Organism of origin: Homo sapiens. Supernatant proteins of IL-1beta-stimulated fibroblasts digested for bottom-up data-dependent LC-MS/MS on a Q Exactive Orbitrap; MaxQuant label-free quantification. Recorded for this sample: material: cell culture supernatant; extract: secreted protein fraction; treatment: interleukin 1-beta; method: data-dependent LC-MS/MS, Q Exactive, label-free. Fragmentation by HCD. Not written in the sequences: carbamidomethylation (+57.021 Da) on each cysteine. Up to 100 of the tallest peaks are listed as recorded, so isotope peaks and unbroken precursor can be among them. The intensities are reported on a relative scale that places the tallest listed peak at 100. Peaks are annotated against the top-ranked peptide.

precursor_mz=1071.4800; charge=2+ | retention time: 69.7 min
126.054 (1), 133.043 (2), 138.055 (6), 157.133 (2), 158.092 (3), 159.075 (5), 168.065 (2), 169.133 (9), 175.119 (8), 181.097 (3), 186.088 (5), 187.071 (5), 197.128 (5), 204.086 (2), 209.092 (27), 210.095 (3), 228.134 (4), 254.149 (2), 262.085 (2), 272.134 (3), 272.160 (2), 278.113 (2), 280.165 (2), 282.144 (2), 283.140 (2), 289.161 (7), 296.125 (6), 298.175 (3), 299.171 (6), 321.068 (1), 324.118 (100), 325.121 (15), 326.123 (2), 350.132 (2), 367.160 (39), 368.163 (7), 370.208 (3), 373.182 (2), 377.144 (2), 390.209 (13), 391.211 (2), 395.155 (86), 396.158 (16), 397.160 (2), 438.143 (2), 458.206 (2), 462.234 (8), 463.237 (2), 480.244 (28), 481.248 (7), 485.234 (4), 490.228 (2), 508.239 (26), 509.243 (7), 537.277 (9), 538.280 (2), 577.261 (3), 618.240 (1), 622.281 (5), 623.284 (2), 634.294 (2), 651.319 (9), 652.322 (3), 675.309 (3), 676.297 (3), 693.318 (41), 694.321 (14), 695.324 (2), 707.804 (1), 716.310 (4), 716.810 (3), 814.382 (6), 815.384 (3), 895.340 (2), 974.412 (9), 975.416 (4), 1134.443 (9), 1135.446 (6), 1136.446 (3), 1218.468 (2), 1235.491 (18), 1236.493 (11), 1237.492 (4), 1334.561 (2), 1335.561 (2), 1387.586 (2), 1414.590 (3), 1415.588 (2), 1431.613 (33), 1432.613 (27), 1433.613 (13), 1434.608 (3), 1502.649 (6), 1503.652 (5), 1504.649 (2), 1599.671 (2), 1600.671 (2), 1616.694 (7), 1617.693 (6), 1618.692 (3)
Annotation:
175.119 → y1
289.161 → y2
390.209 → y3
537.277 → y4
651.319 → y5
814.382 → y6
974.412 → y7
1134.443 → y8
1235.491 → y9
1334.561 → y10
1431.613 → y11
716.310 → y11++
1502.649 → y12
1616.694 → y13
158.092 → y1-NH3
272.134 → y2-NH3
373.182 → y3-NH3
634.294 → y5-NH3
1218.468 → y9-NH3
1414.590 → y11-NH3
1599.671 → y13-NH3
209.092 → b2-NH3
324.118 → b3-NH3
395.155 → b4-NH3
508.239 → b5-NH3
622.281 → b6-NH3
693.318 → b7-NH3
159.075 → internal DA-CO
169.133 → internal PV-CO
186.088 → internal NA
187.071 → internal DA
197.128 → internal PV
228.134 → internal IN
262.085 → internal TC
278.113 → internal YN
280.165 → internal PVT-H2O
283.140 → internal NAP
298.175 → internal PVT
299.171 → internal AIN
321.068 → internal CC
370.208 → internal AINA
438.143 → internal CYN
458.206 → internal PVTC
618.240 → internal PVTCC
133.043 → imm(C(cam))
210.095 → b2-NH3 isotope
325.121 → b3-NH3 isotope
326.123 → b3-NH3 2nd isotope
391.211 → y3 isotope
396.158 → b4-NH3 isotope
397.160 → b4-NH3 2nd isotope
509.243 → b5-NH3 isotope
538.280 → y4 isotope
623.284 → b6-NH3 isotope
652.322 → y5 isotope
694.321 → b7-NH3 isotope
695.324 → b7-NH3 2nd isotope
716.810 → y11++ isotope
815.384 → y6 isotope
975.416 → y7 isotope
1135.446 → y8 isotope
1136.446 → y8 2nd isotope
1236.493 → y9 isotope
1237.492 → y9 2nd isotope
1335.561 → y10 isotope
1415.588 → y11-NH3 isotope
1432.613 → y11 isotope
1433.613 → y11 2nd isotope
1434.608 → y11 3rd isotope
1503.652 → y12 isotope
1504.649 → y12 2nd isotope
1600.671 → y13-NH3 isotope
1617.693 → y13 isotope
1618.692 → y13 2nd isotope
Best hit: QPDAINAPVTCCYNFTNR selected as M+1 (80%); else Q[+0.9840]PDAINAPVTCCYNFTNR (10%)
The extra dalton could be deamidation or an isotope peak.
Protein match: C-C motif chemokine 2 (CCL2, P13500)
Precursor neutral mass: 2140.945 Da (M+1 peak)